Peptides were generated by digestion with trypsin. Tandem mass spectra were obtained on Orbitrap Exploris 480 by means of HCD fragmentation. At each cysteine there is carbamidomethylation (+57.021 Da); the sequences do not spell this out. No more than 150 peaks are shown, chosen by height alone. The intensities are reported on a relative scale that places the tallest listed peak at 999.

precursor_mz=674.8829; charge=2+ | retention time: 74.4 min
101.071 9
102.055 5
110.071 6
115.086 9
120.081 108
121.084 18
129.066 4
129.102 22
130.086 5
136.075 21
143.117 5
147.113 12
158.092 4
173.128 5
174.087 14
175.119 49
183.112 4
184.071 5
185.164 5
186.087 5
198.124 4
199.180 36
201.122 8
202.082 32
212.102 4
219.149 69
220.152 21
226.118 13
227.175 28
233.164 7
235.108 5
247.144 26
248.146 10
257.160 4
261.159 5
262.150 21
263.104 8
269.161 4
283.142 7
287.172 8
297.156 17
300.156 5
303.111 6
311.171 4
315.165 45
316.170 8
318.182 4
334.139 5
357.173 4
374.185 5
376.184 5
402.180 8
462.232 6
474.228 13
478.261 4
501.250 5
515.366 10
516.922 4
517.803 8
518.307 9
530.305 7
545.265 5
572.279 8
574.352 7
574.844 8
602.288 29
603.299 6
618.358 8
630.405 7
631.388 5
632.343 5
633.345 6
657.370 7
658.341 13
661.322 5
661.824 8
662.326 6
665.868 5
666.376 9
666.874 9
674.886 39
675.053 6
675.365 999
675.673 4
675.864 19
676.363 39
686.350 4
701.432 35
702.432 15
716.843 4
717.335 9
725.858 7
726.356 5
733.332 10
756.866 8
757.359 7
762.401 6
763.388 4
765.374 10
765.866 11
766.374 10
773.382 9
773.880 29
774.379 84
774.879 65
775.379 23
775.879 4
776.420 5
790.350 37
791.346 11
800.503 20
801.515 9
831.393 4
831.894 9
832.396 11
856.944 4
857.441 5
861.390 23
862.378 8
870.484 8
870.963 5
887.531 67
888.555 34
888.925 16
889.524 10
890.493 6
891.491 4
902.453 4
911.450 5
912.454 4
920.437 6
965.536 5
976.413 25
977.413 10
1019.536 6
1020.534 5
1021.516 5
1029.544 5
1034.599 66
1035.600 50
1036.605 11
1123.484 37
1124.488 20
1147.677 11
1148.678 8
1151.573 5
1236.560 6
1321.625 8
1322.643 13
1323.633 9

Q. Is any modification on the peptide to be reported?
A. Modifications to report: none.

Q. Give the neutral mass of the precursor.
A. The neutral mass is 1347.751 Da, from (m/z − 1.00728) × 2.

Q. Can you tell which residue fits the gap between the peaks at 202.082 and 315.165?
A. The residue mass of leucine or isoleucine (L/I) is 113.084, which matches the gap of 113.083.

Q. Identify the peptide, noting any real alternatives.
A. NSLFSVADIVKR - 0.99

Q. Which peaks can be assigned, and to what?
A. 120.081 = Imm-F, 121.084 = Imm-F iso1, 158.092 = y1-NH3, 174.087 = a2, 175.119 = y1, 184.071 = b2-H2O, 202.082 = b2, 287.172 = a3, 297.156 = b3-H2O, 300.156 = internal ADI, 315.165 = b3, 316.170 = b3 iso1, 462.232 = b4, 515.366 = y4, 517.803 = y9++, 518.307 = y9++ iso1, 574.352 = y10++, 666.376 = prec-NH3++, 666.874 = prec-NH3++ iso1, 674.886 = prec++, 701.432 = y6, 702.432 = y6 iso1, 800.503 = y7, 887.531 = y8, 1034.599 = y9, 1035.600 = y9 iso1, 1036.605 = y9 iso2, 1147.677 = y10, 1148.678 = y10 iso1
Apparently also in the isolation window: ILFDAGMGAPDSR, 2+, precursor 675.33. Ions: 227.175 = b2, 262.150 = y2, 474.228 = y4, 545.265 = y5, 602.288 = y6, 733.332 = y7, 790.350 = y8, 861.390 = y9, 976.413 = y10, 1123.484 = y11, 1236.560 = y12